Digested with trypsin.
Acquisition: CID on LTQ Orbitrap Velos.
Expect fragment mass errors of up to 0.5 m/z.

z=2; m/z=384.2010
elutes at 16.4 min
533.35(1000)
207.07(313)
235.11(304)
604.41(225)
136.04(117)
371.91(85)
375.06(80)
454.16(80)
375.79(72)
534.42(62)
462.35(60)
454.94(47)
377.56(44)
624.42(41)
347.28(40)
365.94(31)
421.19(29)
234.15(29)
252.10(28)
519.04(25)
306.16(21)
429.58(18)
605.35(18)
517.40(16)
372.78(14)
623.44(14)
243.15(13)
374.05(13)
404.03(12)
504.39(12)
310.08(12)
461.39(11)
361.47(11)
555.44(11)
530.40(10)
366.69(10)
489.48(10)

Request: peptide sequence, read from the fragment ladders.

Converting the precursor at m/z 384.2010 (2+) to neutral mass gives 766.387 Da.

y ions, from the C-terminus, starting at water plus a proton (19.018):
y2 234.15: +215.13 = a gap that could be K/Q + S, or N + T
y3 347.28: +113.13 = L/I
y4 462.35: +115.07 = D
y5 533.35: +71.00 = A
y6 604.41: +71.06 = A
Between the last y ion and the whole peptide (MH+): 162.98 = Y

b-ion ladder, read starting at the N-terminus, from a single proton (1.007):
b? 235.11: +234.10 = an unread stretch
b? 306.16: +71.05 = A
b? 421.19: +115.03 = D
The gap from the last b ion to the whole peptide (MH+, less water) is 328.19, which corresponds to an unread stretch

Combined: YAADL{215.13}. These steps give only the mass of each gap. Any L could be I.

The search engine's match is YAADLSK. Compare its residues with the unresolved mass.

- SK: calculated 215.127, observed 215.13
The whole peptide comes to 766.386 Da, against 766.387 measured.

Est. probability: 0.99
Annotated peaks:
a2: 207.07
y2: 234.15
b2: 235.11
b3: 306.16
y3: 347.28
precursor-H2O++: 375.06
b4: 421.19
y4: 462.35
y5: 533.35
y6: 604.41
y6 isotope: 605.35